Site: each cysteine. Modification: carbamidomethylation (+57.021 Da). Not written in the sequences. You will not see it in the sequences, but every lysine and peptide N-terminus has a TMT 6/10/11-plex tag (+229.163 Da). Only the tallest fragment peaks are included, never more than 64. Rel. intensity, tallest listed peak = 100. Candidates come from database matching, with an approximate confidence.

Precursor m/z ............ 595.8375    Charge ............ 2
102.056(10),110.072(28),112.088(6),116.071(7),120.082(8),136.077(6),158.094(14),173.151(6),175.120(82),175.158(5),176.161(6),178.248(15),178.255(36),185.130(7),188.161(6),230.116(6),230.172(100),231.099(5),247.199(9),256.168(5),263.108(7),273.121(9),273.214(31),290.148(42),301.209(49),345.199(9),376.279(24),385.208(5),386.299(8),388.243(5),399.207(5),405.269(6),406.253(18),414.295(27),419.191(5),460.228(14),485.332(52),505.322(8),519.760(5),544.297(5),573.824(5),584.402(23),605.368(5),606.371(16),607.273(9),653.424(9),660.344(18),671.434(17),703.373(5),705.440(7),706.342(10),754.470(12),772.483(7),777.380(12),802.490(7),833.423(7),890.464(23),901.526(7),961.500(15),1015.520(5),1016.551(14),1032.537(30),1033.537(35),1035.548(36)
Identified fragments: 102.056 is imm. E, 112.088 is imm. R-NH3, 158.094 is y1-NH3, 175.120 is y1, 185.130 is int(LA), 230.172 is tag ion, 231.099 is int(TE), 273.121 is y2-NH3, 273.214 is a1, 290.148 is y2, 301.209 is b1, 386.299 is a2, 414.295 is b2, 419.191 is y3, 485.332 is b3, 584.402 is b4, 607.273 is y5, 653.424 is b5-H2O, 671.434 is b5, 706.342 is y6, 754.470 is b6-H2O, 772.483 is b6, 777.380 is y7, 890.464 is y8, 901.526 is b7, 1016.551 is b8
Top candidate: ALAVSTEDR
Match probability: 99%
Other candidates: nothing close
PTMs: only the fixed ones; Chemical formula: C47[13C]4H88N13[15N]O18; Monoisotopic mass: 1189.6506 Da; Matched intensity: 57%; Organism: Desulfitobacterium hafniense; Measured neutral mass: 1189.660 Da
Apparently also in the isolation window: DDISHSTPVTEK, 3+, precursor 596.33. Ions: 376.279 is y1, 460.228 is b2, 505.322 is y2, 606.371 is y3, 660.344 is b4, 705.440 is y4, 802.490 is y5

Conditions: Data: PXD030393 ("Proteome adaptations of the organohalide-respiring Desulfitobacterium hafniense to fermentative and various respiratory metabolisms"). The sample analysed here came from Desulfitobacterium hafniense DCB-2. Conditions of this sample: strain: DCB-2; material: cells; extract: OFF-Gel peptide fraction; fraction: 01. Proteins were subjected to digestion with trypsin. The measurements used Orbitrap Fusion Lumos as the mass spectrometer and HCD for fragmentation.